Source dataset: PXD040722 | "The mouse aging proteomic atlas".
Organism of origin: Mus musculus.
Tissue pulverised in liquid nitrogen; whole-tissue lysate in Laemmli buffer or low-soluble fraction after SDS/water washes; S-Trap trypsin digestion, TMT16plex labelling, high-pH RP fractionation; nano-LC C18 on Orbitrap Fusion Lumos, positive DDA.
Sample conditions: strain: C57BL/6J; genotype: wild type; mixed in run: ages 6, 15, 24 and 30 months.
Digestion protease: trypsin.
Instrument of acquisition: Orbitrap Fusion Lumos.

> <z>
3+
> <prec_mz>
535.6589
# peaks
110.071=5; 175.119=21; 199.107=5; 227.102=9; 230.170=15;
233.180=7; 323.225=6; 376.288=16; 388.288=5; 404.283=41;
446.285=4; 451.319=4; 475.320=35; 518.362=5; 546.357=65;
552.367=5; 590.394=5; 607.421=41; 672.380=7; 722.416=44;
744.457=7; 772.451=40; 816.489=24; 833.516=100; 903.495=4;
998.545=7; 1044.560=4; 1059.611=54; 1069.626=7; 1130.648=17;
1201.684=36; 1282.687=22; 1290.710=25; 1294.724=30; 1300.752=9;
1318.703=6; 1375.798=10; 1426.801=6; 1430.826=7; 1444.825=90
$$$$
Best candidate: [TMTpro]-VAAPEPEK[TMTpro]R
Probability: 99%
Mods: a TMTpro tag on the N-terminus and a TMTpro tag on K8
Calculated mass: 1603.9543 Da
Mass error: +0.4 ppm
Measured neutral mass: 1603.955 Da
Peak identities:
175.119 → y(1)+
199.107 → int PE-CO
227.102 → int PE
376.288 → a(1)+
404.283 → b(1)+
475.320 → b(2)+
518.362 → a(3)+
546.357 → b(3)+
590.394 → y(2)-NH3+
607.421 → y(2)+
744.457 → a(5)+
772.451 → b(5)+
816.489 → y(4)-NH3+
833.516 → y(4)+
998.545 → b(7)+
1059.611 → y(6)+
1130.648 → y(7)+
1201.684 → y(8)+